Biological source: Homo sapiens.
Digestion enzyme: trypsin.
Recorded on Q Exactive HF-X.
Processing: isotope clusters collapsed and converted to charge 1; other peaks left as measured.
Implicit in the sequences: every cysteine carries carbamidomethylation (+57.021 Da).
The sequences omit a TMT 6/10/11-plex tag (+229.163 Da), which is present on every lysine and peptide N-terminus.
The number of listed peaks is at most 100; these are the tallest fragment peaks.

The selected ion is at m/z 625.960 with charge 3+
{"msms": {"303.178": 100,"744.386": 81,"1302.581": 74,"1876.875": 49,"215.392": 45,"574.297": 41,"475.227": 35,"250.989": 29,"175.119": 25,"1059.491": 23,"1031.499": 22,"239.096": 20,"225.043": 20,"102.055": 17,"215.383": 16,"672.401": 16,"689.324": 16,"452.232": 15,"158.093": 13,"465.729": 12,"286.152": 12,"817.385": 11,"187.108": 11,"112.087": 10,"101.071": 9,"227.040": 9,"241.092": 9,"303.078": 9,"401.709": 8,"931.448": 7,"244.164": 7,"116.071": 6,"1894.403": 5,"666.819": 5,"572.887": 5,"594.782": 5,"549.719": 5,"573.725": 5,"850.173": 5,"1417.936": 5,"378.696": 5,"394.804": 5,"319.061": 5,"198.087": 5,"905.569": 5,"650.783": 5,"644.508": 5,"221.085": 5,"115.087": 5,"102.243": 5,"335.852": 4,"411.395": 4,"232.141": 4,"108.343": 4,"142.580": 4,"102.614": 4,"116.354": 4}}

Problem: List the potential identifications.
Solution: REGGDGEEQDVGDAGR
Posterior probability: 99%

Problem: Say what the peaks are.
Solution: 101.07 -> immonium Q, 102.06 -> immonium E, 112.09 -> immonium R-NH3, 158.09 -> y1-NH3, 175.12 -> y1, 232.14 -> y2, 286.15 -> y3-NH3, 303.18 -> y3, 465.73 -> b7++, 475.23 -> y5, 574.30 -> y6, 689.32 -> y7, 744.39 -> b5, 817.39 -> y8, 1031.50 -> a8, 1059.49 -> b8, 1302.58 -> b10

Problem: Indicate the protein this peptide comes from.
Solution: Leucine-rich repeat-containing protein 47 (LRRC47, Q8N1G4), residues 291 to 306.